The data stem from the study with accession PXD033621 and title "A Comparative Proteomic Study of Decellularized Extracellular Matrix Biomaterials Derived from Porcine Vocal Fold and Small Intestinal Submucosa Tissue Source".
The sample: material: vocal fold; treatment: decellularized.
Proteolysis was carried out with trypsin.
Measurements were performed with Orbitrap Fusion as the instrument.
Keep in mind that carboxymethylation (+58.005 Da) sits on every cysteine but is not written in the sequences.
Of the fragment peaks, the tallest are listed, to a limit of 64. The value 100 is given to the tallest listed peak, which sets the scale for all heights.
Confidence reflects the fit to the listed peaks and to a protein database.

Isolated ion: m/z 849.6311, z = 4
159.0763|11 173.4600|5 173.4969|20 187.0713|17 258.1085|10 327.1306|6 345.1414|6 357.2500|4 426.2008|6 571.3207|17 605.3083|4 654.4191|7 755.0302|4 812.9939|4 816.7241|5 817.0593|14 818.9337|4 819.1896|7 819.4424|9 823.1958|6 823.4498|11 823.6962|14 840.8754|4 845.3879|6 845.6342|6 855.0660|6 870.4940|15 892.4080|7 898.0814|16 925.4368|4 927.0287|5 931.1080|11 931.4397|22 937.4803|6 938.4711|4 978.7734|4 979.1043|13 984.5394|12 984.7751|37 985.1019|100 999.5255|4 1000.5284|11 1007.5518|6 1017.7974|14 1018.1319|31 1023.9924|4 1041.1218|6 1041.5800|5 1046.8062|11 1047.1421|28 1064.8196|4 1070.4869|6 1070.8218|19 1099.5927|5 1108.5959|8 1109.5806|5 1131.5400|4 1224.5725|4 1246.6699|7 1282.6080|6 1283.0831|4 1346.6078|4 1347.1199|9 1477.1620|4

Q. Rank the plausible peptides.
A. {"GEASVCVEDWESGDRFTCTVTHTDLPSPLK": 0.99}

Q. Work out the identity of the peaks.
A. 159.0763 = a2, 187.0713 = b2, 258.1085 = b3, 327.1306 = b4-H2O, 345.1414 = b4, 357.2500 = y3, 426.2008 = b5-H2O, 654.4191 = y6, 816.7241 = y21^3+, 855.0660 = y22^3+, 870.4940 = y8, 898.0814 = y23^3+, 931.1080 = y24^3+, 931.4397 = y24^3+ 13C, 937.4803 = y16^2+, 984.7751 = y25^3+, 985.1019 = y25^3+ 13C, 1007.5518 = y9, 1017.7974 = y26^3+, 1018.1319 = y26^3+ 13C, 1046.8062 = y27^3+, 1047.1421 = y27^3+ 13C, 1070.4869 = y28^3+, 1070.8218 = y28^3+ 13C, 1108.5959 = y10, 1131.5400 = y20^2+, 1224.5725 = y21^2+, 1346.6078 = y23^2+, 1347.1199 = y23^2+ 13C